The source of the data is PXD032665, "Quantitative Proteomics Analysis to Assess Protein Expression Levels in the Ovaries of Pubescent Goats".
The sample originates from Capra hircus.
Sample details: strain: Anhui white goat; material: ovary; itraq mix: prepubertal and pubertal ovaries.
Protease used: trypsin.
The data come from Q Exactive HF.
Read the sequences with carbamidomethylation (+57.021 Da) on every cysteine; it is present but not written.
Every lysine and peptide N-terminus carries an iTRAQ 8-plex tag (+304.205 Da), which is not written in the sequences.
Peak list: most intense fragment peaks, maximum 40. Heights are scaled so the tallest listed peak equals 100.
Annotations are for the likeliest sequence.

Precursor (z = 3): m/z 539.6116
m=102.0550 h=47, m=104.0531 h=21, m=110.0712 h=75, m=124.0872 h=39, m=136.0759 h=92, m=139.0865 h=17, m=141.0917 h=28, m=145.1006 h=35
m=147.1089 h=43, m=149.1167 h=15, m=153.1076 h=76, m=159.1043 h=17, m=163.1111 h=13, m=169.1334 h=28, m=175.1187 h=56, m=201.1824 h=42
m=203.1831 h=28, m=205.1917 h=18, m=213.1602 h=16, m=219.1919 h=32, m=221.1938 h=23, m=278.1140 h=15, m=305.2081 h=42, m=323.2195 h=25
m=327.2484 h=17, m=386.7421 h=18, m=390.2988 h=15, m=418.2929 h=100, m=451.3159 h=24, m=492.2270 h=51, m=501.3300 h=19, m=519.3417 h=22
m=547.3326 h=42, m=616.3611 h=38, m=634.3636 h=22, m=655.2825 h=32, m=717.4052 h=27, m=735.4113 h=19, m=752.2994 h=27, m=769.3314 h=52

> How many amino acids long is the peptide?
Number of residues: 11.

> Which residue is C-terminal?
Arginine, R.

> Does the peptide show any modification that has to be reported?
None.

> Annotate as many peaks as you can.
175.12  y1+
492.23  y4+
655.28  y5+
769.33  y6+
418.29  b1+
547.33  b2+
634.36  b3+
735.41  b4+
752.30  y6-NH3+
616.36  b3-H2O+
717.41  b4-H2O+
390.30  a1+
519.34  a2+
278.11  internal NY
102.06  immonium E
104.05  immonium M
136.08  immonium Y
305.21  cleaved tag

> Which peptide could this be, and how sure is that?
#1 LESTLNYGMER [99%]

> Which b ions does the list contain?
b1, b2, b3 and b4.

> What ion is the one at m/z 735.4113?
It is b4+ at m/z 735.4113: the first 4 residues (LEST), charge 1+.

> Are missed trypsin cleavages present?
Count: 0.